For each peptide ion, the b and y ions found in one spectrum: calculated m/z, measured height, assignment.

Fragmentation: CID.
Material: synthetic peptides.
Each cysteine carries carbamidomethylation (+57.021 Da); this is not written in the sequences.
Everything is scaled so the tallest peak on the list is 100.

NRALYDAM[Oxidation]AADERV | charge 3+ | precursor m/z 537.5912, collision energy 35
{171.60, 1} b3(2+)
{202.12, 1} y3(2+)
{228.14, 1} b4(2+)
{259.63, 1} y4(2+)
{271.15, 2} b2
{274.19, 4} y2
{295.15, 2} y5(2+)
{309.67, 1} b5(2+)
{330.67, 9} y6(2+)
{342.19, 1} b3
{367.19, 2} b6(2+)
{403.23, 34} y3
{404.19, 46} y7(2+)
{439.71, 14} y8(2+)
{455.27, 16} b4
{476.22, 89} b8(2+)
{511.74, 100} b9(2+)
{518.26, 58} y4
{547.26, 21} b10(2+)
{578.75, 19} y10(2+)
{589.29, 68} y5
{604.77, 10} b11(2+)
{618.34, 9} b5
{635.29, 1} y11(2+)
{660.33, 68} y6
{669.29, 8} b12(2+)
{670.81, 3} y12(2+)
{733.36, 12} b6
{747.34, 41} b13(2+)
{804.40, 26} b7
{807.37, 13} y7
{878.40, 1} y8
{951.44, 6} b8
{993.43, 1} y9
{1022.47, 1} b9
{1093.51, 1} b10
{1156.49, 1} y10
{1208.54, 1} b11

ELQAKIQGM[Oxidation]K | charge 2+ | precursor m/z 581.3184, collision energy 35
{243.13, 6} b2
{294.15, 10} y2
{351.17, 46} y3
{360.71, 1} y6(2+)
{371.19, 22} b3
{396.23, 5} y7(2+)
{406.24, 2} b7(2+)
{434.75, 1} b8(2+)
{442.23, 19} b4
{460.26, 71} y8(2+)
{479.23, 30} y4
{508.27, 4} b9(2+)
{516.80, 100} y9(2+)
{570.32, 13} b5
{592.31, 77} y5
{683.41, 32} b6
{720.41, 65} y6
{791.44, 95} y7
{811.47, 33} b7
{868.49, 7} b8
{919.50, 38} y8
{1015.52, 21} b9
{1032.59, 2} y9

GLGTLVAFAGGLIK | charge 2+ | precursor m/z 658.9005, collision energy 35
{228.13, 1} b3
{260.20, 2} y2
{329.18, 2} b4
{353.22, 1} y7(2+)
{373.28, 1} y3
{430.30, 3} y4
{438.27, 1} y9(2+)
{442.27, 16} b5
{487.32, 11} y5
{541.33, 14} b6
{545.34, 6} y11(2+)
{558.36, 9} y6
{573.85, 5} y12(2+)
{612.37, 8} b7
{630.39, 100} y13(2+)
{705.43, 12} y7
{759.44, 5} b8
{776.47, 31} y8
{830.48, 7} b9
{875.53, 51} y9
{887.50, 3} b10
{944.52, 4} b11
{988.62, 5} y10
{1057.60, 2} b12
{1089.67, 2} y11
{1146.69, 1} y12
{1170.69, 5} b13

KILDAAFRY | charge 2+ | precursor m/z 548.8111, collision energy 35
{182.08, 6} y1
{242.19, 6} b2
{271.17, 1} b5(2+)
{314.17, 1} y5(2+)
{338.18, 7} y2
{355.27, 5} b3
{380.22, 1} b7(2+)
{428.22, 1} y7(2+)
{458.27, 100} b8(2+)
{470.30, 24} b4
{485.25, 9} y3
{541.33, 2} b5
{556.29, 12} y4
{612.37, 3} b6
{627.32, 49} y5
{742.35, 38} y6
{759.44, 3} b7
{855.44, 86} y7
{915.54, 4} b8
{968.52, 42} y8

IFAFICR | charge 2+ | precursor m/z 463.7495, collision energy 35
{175.12, 1} y1
{261.16, 35} b2
{298.15, 1} y4(2+)
{332.20, 14} b3
{333.67, 2} y5(2+)
{335.15, 5} y2
{407.21, 4} y6(2+)
{448.23, 15} y3
{479.27, 4} b4
{592.35, 3} b5
{595.30, 22} y4
{666.34, 100} y5
{752.38, 2} b6
{813.41, 6} y6

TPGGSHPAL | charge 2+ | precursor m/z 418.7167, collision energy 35
{132.10, 1} y1
{199.11, 12} b2
{203.14, 2} y2
{219.13, 1} y4(2+)
{256.13, 1} b3
{269.12, 1} b6(2+)
{291.16, 1} y6(2+)
{300.19, 43} y3
{313.15, 1} b4
{317.65, 7} b7(2+)
{319.67, 1} y7(2+)
{353.17, 70} b8(2+)
{368.19, 100} y8(2+)
{437.25, 2} y4
{524.28, 2} y5
{537.24, 23} b6
{581.30, 5} y6
{634.29, 1} b7
{638.33, 40} y7
{705.33, 2} b8
{735.38, 4} y8

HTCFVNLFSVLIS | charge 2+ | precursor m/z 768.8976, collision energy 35
{332.22, 7} y3
{380.17, 1} b6(2+)
{399.14, 4} b3
{510.24, 6} b8(2+)
{518.32, 2} y5
{546.21, 3} b4
{603.29, 32} b10(2+)
{645.28, 7} b5
{659.83, 61} b11(2+)
{665.39, 11} y6
{716.38, 100} b12(2+)
{778.47, 5} y7
{872.41, 14} b7
{892.51, 6} y8
{991.58, 11} y9
{1019.48, 3} b8
{1205.58, 39} b10
{1298.68, 1} y11
{1318.66, 4} b11

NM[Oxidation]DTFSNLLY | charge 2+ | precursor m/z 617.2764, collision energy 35
{182.08, 19} y1
{262.09, 3} b2
{295.17, 22} y2
{377.11, 1} b3
{408.25, 7} y3
{478.16, 12} b4
{522.29, 12} y4
{609.32, 9} y5
{625.23, 9} b5
{712.26, 10} b6
{756.39, 2} y6
{826.30, 14} b7
{857.44, 3} y7
{939.39, 100} b8
{972.47, 13} y8
{1052.47, 89} b9

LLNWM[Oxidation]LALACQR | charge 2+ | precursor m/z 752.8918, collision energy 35
{227.18, 2} b2
{303.18, 6} y2
{341.22, 6} b3
{359.69, 1} y6(2+)
{416.23, 1} y7(2+)
{463.21, 64} y3
{489.75, 1} y8(2+)
{527.30, 4} b4
{534.25, 100} y4
{582.79, 5} y9(2+)
{639.81, 34} y10(2+)
{647.33, 60} y5
{674.33, 13} b5
{696.35, 4} y11(2+)
{718.37, 50} y6
{787.42, 12} b6
{831.45, 40} y7
{858.45, 26} b7
{971.54, 32} b8
{978.49, 34} y8
{1042.58, 25} b9
{1164.57, 17} y9
{1202.61, 5} b10
{1278.61, 9} y10
{1330.66, 4} b11
{1391.69, 1} y11

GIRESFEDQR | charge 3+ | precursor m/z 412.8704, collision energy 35
{152.09, 1} y2(2+)
{164.11, 1} b3(2+)
{171.11, 5} b2
{175.12, 7} y1
{209.61, 5} y3(2+)
{228.63, 1} b4(2+)
{272.15, 8} b5(2+)
{274.13, 13} y4(2+)
{303.18, 88} y2
{327.21, 17} b3
{345.68, 41} b6(2+)
{347.66, 21} y5(2+)
{391.18, 10} y6(2+)
{418.20, 42} y3
{456.26, 12} b4
{467.72, 33} b8(2+)
{531.75, 3} b9(2+)
{533.75, 55} y8(2+)
{543.29, 20} b5
{547.25, 100} y4
{590.29, 1} y9(2+)
{690.36, 26} b6
{694.32, 5} y5
{781.35, 1} y6
{819.40, 3} b7
{910.39, 1} y7
{934.43, 1} b8

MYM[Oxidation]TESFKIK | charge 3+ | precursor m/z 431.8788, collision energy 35
{147.11, 2} y1
{260.20, 3} y2
{268.18, 3} y4(2+)
{295.11, 6} b2
{311.70, 9} y5(2+)
{376.22, 1} y6(2+)
{388.29, 7} y3
{426.74, 1} y7(2+)
{442.15, 1} b3
{500.26, 47} y8(2+)
{517.72, 3} b8(2+)
{535.36, 3} y4
{543.19, 2} b4
{574.26, 4} b9(2+)
{581.79, 100} y9(2+)
{622.39, 6} y5
{672.24, 1} b5
{751.43, 1} y6
{759.27, 1} b6
{852.48, 2} y7
{906.34, 1} b7
{1034.43, 1} b8

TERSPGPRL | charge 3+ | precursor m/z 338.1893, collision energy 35
{132.10, 1} y1
{193.13, 6} y3(2+)
{194.10, 1} b3(2+)
{221.64, 1} y4(2+)
{231.10, 11} b2
{237.62, 8} b4(2+)
{270.17, 28} y5(2+)
{286.15, 9} b5(2+)
{288.20, 2} y2
{313.68, 4} y6(2+)
{314.66, 30} b6(2+)
{363.18, 1} b7(2+)
{385.26, 46} y3
{387.20, 2} b3
{391.74, 100} y7(2+)
{441.23, 8} b8(2+)
{442.28, 24} y4
{456.26, 65} y8(2+)
{474.23, 10} b4
{539.33, 7} y5
{571.28, 1} b5
{626.36, 1} y6
{628.30, 2} b6